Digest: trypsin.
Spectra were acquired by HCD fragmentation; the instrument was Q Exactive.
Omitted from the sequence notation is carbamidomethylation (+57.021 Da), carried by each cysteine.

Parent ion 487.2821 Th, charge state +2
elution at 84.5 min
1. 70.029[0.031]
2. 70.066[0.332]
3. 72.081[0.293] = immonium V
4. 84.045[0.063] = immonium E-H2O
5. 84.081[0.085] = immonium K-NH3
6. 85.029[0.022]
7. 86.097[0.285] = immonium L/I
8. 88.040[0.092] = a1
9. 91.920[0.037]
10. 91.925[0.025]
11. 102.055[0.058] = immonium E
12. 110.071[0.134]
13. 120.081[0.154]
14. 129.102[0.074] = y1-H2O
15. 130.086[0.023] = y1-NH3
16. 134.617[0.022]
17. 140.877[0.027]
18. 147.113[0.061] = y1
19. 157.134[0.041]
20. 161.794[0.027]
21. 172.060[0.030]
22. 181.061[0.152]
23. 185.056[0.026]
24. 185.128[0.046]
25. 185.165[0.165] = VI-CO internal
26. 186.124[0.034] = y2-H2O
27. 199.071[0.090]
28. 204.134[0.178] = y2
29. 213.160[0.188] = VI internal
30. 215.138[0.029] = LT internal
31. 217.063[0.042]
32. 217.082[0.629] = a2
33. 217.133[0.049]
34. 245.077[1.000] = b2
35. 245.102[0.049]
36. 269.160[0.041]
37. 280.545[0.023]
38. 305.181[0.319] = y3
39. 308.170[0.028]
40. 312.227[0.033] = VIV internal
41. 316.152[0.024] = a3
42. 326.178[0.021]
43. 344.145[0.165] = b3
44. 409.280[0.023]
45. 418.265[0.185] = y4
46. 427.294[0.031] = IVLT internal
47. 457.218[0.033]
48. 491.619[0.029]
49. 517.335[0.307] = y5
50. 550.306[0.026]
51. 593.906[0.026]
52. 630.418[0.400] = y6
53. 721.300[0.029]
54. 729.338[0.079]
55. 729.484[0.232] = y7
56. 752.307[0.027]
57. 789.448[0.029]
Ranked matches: {"DEVIVLTGK": "99%"}
Formula: C43H76N10O15; Intensity explained: 74%; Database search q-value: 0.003; Cleavage: one end was not made by the enzyme